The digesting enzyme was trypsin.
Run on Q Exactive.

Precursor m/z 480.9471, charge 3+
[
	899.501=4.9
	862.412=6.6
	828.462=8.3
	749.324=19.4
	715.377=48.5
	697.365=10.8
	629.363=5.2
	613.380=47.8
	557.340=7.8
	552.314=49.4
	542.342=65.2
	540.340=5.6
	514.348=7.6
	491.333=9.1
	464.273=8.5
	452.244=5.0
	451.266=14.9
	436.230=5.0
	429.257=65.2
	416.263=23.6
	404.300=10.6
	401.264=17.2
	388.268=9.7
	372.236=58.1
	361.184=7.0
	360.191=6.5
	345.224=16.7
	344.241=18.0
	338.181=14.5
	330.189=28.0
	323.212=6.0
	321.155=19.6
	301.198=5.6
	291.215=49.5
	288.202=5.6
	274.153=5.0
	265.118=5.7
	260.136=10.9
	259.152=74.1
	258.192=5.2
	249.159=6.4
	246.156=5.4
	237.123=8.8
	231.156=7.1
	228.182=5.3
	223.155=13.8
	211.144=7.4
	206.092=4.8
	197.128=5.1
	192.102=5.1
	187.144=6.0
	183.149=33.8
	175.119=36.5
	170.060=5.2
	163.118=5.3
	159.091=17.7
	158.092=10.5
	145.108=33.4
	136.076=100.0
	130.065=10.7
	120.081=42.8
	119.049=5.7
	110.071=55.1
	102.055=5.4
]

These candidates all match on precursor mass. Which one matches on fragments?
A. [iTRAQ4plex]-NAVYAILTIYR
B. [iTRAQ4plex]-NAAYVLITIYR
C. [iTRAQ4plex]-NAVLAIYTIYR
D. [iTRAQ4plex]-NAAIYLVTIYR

Pick C, [iTRAQ4plex]-NAVLAIYTIYR. Matches among the b and y ions: 7 for A, 6 for B, 12 for C and 7 for D.

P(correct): 99%
Marked peaks: 136.076 imm(Y), 259.152 b1, 429.257 b3, 542.342 b4, 552.314 y4, 715.377 y5, 613.380 b5, 175.119 y1, 145.108 cleaved tag, 330.189 b2, 321.155 y2-NH3, 401.264 a3, 451.266 y3, 338.181 y2, 697.365 y5-H2O, 158.092 y1-NH3, 237.123 internal YT-CO, 828.462 y6, 514.348 a4, 231.156 a1, 265.118 internal YT, 899.501 y7